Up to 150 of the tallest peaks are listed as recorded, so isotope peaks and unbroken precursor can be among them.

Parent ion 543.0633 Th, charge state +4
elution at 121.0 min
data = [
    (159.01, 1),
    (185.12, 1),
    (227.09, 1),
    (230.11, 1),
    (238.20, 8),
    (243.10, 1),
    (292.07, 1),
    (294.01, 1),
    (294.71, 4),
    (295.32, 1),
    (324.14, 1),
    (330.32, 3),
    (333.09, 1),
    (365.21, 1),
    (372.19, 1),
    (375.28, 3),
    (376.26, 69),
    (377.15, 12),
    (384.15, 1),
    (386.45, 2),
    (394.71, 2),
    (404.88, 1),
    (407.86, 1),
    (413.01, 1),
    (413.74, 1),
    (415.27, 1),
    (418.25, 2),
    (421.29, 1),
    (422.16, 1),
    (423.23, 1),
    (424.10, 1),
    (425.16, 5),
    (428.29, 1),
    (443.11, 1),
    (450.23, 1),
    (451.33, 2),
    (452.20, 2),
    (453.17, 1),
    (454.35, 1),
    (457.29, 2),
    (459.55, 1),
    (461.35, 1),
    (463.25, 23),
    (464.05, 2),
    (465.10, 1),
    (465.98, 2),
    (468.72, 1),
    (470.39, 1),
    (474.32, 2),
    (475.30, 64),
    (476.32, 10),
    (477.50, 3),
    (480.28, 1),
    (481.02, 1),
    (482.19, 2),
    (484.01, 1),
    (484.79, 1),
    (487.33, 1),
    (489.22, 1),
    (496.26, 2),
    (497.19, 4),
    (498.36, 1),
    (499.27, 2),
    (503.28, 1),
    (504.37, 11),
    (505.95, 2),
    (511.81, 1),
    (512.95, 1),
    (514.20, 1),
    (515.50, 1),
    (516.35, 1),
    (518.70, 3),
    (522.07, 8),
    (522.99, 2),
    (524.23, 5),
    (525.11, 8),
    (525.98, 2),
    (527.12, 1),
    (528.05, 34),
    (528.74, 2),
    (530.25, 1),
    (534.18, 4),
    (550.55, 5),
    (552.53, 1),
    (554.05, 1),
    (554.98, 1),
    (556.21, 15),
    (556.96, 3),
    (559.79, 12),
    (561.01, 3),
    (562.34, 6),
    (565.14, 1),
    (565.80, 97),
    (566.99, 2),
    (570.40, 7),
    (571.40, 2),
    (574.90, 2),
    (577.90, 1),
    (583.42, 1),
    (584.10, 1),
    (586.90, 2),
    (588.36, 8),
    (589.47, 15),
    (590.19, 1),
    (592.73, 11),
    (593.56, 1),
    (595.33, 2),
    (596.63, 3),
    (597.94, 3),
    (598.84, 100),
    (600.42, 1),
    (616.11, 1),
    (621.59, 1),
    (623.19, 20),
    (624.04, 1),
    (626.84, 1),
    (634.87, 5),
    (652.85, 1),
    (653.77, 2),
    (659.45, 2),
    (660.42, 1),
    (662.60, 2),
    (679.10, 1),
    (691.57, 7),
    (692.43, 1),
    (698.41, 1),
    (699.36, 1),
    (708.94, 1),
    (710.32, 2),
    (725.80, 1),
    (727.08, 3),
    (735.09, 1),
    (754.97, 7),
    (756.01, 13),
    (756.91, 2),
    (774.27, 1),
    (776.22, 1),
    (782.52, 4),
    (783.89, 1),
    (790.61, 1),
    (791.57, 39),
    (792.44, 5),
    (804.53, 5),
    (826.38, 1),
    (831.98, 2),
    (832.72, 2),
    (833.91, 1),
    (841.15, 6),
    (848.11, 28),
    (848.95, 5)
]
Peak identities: 376.26 (y1), 475.30 (y2), 238.20 (y2 2+), 588.36 (y3), 659.45 (y4), 634.87 (b8 2+), 756.01 (b10 2+), 504.37 (b10 3+), 791.57 (b11 2+), 528.05 (b11 3+), 848.11 (b12 2+), 565.80 (b12 3+), 598.84 (b13 3+), 425.16 (a3), 522.07 (b4-H2O or b11-H2O 3+), 377.15 (y1 isotope), 476.32 (y2 isotope), 660.42 (y4 isotope)
Best match: WHESIK[TMT6plex]EELEALVK[TMT6plex]
Match confidence: 99%
Molecular formula: C94[13C]8H163N21[15N]2O28; Precursor error: -0.3 ppm; Cleavages seen: 5 of 13; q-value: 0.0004; Taxon: Homo sapiens; Residues the ladder does not order: W1-E8, L9-E10

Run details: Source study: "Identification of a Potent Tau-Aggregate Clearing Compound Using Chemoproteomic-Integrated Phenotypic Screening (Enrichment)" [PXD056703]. The sample analysed here came from Homo sapiens. The sample: strain: SH-SY5Y; material: cell lysate; extract: streptavidin enrichment of probe-labelled proteins. Protease used: trypsin. Fragmentation by CID; spectra measured on Orbitrap Fusion Lumos. Fragments were measured at unit resolution, so match them within 0.5 m/z.